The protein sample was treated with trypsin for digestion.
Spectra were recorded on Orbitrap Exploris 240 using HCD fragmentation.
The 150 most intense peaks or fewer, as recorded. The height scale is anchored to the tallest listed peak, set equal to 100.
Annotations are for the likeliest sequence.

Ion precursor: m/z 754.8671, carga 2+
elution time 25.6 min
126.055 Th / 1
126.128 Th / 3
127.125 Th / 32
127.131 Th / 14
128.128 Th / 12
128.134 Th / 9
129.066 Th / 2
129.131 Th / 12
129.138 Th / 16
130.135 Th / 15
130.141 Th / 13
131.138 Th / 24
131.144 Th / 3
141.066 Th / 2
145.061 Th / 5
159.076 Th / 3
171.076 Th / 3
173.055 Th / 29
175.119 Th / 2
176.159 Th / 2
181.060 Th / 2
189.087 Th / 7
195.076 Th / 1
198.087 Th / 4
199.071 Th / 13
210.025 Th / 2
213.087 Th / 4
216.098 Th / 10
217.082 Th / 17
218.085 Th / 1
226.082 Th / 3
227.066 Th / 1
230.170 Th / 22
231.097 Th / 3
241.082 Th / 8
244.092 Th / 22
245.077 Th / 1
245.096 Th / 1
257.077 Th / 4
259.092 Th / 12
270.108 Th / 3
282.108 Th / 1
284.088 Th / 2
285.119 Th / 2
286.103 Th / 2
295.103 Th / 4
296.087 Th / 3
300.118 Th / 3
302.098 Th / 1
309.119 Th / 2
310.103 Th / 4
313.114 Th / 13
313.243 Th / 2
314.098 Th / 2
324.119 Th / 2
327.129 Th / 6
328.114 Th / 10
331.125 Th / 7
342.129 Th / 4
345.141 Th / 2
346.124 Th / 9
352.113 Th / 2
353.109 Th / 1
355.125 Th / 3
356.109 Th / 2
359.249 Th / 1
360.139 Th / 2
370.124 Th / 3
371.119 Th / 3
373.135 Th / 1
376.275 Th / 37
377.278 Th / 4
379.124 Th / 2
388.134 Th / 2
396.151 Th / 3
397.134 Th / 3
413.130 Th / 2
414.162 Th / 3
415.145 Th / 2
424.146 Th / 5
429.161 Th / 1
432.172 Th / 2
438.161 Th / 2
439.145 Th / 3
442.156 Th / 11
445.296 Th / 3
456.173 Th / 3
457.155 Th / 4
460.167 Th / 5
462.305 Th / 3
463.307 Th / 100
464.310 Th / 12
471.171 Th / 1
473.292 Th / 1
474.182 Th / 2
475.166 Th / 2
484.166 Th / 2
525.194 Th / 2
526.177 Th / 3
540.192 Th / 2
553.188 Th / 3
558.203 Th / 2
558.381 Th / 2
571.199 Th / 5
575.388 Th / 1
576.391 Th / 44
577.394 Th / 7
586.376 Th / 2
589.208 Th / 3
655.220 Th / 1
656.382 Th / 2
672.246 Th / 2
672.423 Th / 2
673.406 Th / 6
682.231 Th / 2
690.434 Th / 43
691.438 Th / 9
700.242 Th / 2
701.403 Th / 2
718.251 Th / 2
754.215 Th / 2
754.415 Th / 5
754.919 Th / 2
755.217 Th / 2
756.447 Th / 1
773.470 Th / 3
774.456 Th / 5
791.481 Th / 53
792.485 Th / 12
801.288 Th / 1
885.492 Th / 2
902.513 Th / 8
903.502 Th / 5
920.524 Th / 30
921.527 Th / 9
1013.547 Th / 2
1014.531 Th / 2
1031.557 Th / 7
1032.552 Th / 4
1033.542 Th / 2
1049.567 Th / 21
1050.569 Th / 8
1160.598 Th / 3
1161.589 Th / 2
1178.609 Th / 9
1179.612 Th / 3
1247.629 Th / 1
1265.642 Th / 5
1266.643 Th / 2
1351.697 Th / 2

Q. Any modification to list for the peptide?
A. Yes, this peptide carries a TMT 6/10/11-plex tag on K12.

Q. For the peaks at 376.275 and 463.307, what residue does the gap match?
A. It works out to 87.032, which fits serine (S) (residue mass 87.032).

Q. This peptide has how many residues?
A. 12 residues long.

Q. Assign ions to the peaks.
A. 376.275 [y1]; 463.307 [y2]; 576.391 [y3]; 690.434 [y4]; 791.481 [y5]; 920.524 [y6]; 1049.567 [y7]; 1178.609 [y8]; 1265.642 [y9]; 173.055 [b2]; 244.092 [b3]; 331.125 [b4]; 460.167 [b5]; 589.208 [b6]; 718.251 [b7]; 359.249 [y1-NH3]; 445.296 [y2-H2O]; 558.381 [y3-H2O]; 672.423 [y4-H2O]; 673.406 [y4-NH3]; 773.470 [y5-H2O]; 774.456 [y5-NH3]; 902.513 [y6-H2O]; 903.502 [y6-NH3]; 1031.557 [y7-H2O]; 1160.598 [y8-H2O]; 1247.629 [y9-H2O]; 226.082 [b3-H2O]; 313.114 [b4-H2O]; 442.156 [b5-H2O]; 571.199 [b6-H2O]; 700.242 [b7-H2O]; 801.288 [b8-H2O]; 145.061 [a2]; 216.098 [a3]; 432.172 [a5]; 129.066 [int GA]; 141.066 [int AS-H2O]; 159.076 [int AS]; 189.087 [int SE-CO]; 199.071 [int SE-H2O]; 213.087 [int ET-H2O]; 217.082 [int SE]; 231.097 [int ET]; 241.082 [int EE-H2O]; 259.092 [int EE]; 327.129 [int ETN-H2O]; 328.114 [int SEE-H2O]; 342.129 [int EET-H2O]; 345.141 [int ETN]; 346.124 [int SEE]; 360.139 [int EET]; 370.124 [int EEE-H2O]; 388.134 [int EEE]; 474.182 [int EETN]; 475.166 [int SEEE]; 230.170 [tag ion]; 126.128 [reporter ion]; 127.125 [reporter ion]; 127.131 [reporter ion]; 128.128 [reporter ion]; 128.134 [reporter ion]; 129.131 [reporter ion]; 129.138 [reporter ion]; 130.135 [reporter ion]; 130.141 [reporter ion]; 131.138 [reporter ion]; 131.144 [reporter ion]; 218.085 [int SE isotope]; 245.096 [b3 isotope]; 377.278 [y1 isotope]; 464.310 [y2 isotope]; 577.394 [y3 isotope]; 691.438 [y4 isotope]; 792.485 [y5 isotope]; 921.527 [y6 isotope]; 1032.552 [y7-H2O isotope]; 1050.569 [y7 isotope]; 1179.612 [y8 isotope]; 1266.643 [y9 isotope]

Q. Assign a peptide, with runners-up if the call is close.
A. DGASEEETNLSK[+229.1629]
Match confidence: 99%

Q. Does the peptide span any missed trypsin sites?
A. No, none.

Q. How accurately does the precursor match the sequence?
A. The mass error is -0.6 ppm, as the calculated m/z is 754.8675.

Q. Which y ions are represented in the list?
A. y1, y2, y3, y4, y5, y6, y7, y8 and y9.

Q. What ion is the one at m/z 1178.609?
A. What appears at m/z 1178.609 is y8, namely the last 8 residues (EEETNLSK), charge 1+.